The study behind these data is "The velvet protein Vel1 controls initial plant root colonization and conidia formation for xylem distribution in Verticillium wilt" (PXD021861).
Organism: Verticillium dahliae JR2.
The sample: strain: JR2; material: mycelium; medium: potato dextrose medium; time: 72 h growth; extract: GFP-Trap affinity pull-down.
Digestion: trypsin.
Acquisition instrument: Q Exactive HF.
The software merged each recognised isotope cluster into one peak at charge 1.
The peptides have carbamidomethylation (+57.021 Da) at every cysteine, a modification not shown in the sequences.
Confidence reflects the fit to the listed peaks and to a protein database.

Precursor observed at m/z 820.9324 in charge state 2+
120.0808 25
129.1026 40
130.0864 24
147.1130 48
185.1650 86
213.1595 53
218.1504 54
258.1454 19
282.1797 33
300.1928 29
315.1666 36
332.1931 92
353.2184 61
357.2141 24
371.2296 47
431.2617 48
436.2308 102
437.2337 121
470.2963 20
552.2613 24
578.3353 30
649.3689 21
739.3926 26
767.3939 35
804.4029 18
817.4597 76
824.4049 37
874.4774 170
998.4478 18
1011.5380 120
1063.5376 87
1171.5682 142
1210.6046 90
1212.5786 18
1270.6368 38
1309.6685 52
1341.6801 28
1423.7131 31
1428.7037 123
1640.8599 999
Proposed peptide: VISAVCHGPAAFVNAK
Conf.: almost certain, 99%
Modifications: only the fixed ones | Formula: C73H117N21O20S | Cleavages seen: 13 of 15 | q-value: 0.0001
Fragment annotation:
120.08  F immonium
129.10  y1-H2O
130.09  y1-NH3
147.11  y1
185.17  a2
213.16  b2
218.15  y2
258.15  int. SAV
282.18  b3-H2O
300.19  b3
315.17  y3-NH3
332.19  y3
353.22  b4-H2O
371.23  b4
431.26  y4
470.30  b5
578.34  y5
649.37  y6
739.39  a7
767.39  b7
817.46  y8
824.40  b8
874.48  y9
1011.54  y10
1063.54  b11
1171.57  y11
1210.60  b12
1270.64  y12
1309.67  b13
1341.68  y13
1423.71  b14
1428.70  y14
1640.86  p